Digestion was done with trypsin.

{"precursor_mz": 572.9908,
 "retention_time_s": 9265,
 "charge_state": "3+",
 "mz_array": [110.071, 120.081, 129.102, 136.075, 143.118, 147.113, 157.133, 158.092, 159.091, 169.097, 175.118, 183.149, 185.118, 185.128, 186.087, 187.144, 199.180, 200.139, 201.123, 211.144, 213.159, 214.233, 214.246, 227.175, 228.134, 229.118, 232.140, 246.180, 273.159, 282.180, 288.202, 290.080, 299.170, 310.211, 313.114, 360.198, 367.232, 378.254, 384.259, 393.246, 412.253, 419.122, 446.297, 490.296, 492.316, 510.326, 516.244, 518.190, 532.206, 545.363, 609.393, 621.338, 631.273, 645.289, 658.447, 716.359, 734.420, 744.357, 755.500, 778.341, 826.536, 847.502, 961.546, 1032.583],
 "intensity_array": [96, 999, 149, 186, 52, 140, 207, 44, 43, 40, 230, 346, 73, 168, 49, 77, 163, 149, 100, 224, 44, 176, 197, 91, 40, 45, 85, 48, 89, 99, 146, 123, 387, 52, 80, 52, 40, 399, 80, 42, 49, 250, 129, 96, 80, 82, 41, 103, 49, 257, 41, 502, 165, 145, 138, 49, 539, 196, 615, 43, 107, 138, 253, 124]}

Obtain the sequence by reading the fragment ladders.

For precursor m/z 572.9908 and charge 3+: neutral mass 1715.951 Da.

Start at 19.018 (water plus a proton) and follow the y series from the C-terminus:
y1 147.113: +128.095 = K
y2 246.180: +99.067 = V
y4 446.297: +200.117 = a gap consistent with L/I + S, or T + V
y5 545.363: +99.066 = V
y6 658.447: +113.084 = L/I
y7 755.500: +97.053 = P
y8 826.536: +71.036 = A
Between the last y ion and the whole peptide (MH+): 890.42 = a stretch that the mass alone does not identify

b fragments, read from the N-terminus, starting with one proton (1.007):
b2 227.175: +226.168 = a mass that would fit L/I + L/I
b4 516.244: +289.069 = a gap consistent with C(+57.02) + E
b5 645.289: +129.045 = E
b6 744.357: +99.068 = V

Between the cleavages of b 744.357 and y 826.536, by the precursor mass: 147.07 = F

These singly charged ions give only part of the sequence: <226.168><289.069>EVFAPLV<200.117>VK. I and L are not distinguished.

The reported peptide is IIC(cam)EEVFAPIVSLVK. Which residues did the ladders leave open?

II weighs 226.168, for the gap of 226.168.
C(cam)E weighs 289.073, for the gap of 289.069.
SL weighs 200.116, for the gap of 200.117.
The peptide's calculated mass is 1715.953 Da.

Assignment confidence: confident
Assignments: [(120.081, "imm. F"), (129.102, "y1-H2O"), (147.113, "y1"), (199.180, "a2"), (227.175, "b2"), (246.180, "y2"), (282.180, "internal API"), (310.211, "internal PIV"), (378.254, "y7++"), (419.122, "internal C(cam)EE"), (446.297, "y4"), (510.326, "internal PIVSL"), (516.244, "b4"), (518.190, "internal C(cam)EEV"), (532.206, "internal IC(cam)EE"), (545.363, "y5"), (609.393, "internal PIVSLV"), (645.289, "b5"), (658.447, "y6"), (716.359, "a6"), (744.357, "b6"), (755.500, "y7"), (826.536, "y8")]